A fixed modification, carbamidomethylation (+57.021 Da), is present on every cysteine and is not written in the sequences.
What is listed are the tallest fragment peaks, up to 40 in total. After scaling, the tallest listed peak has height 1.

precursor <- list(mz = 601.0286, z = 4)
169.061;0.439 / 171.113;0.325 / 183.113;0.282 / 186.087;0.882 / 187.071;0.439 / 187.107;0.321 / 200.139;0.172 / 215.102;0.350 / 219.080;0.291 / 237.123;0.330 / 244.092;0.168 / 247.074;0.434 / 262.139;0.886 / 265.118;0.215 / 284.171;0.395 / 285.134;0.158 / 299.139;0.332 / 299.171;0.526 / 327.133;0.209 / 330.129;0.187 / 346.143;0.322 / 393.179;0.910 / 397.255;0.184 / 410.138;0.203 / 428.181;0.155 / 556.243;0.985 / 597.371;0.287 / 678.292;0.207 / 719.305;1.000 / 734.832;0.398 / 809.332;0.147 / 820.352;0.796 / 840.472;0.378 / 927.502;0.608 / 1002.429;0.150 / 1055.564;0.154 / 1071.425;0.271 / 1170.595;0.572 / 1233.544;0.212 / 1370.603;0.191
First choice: LGQVDFSHFHGENLTYYMDK
Match confidence: 99%
Other candidates: none close
Theoretical neutral mass: 2400.0845 Da
Precursor mass error: +0.3 ppm
Intensity explained: 73%
Cleavages seen: 11 of 19
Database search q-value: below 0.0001
Neutral mass: 2400.085 Da
Residues the ladder does not order: L1-G2, D5-F9, G11-N13, D19-K20
Ion assignments:
169.061  internal GE-H2O
171.113  b2
186.087  internal GQ
187.071  internal GE
187.107  internal VD-CO
215.102  internal VD
219.080  internal MD-CO
237.123  internal TY-CO
244.092  internal EN
247.074  internal MD
262.139  y2
265.118  internal TY
285.134  internal HF
299.139  internal YY-CO
299.171  b3
327.133  internal YY
393.179  y3
410.138  internal YMD
428.181  internal TYY
556.243  y4
719.305  y5
734.832  b13++
820.352  y6
1002.429  y16++
1233.544  y10
1370.603  y11

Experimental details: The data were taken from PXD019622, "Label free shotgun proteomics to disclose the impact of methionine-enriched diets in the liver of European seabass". Source organism: Dicentrarchus labrax. Conditions of this sample: material: liver; time: 85 days of feeding. Peptides were produced with trypsin as the protease. The instrument used was Q Exactive.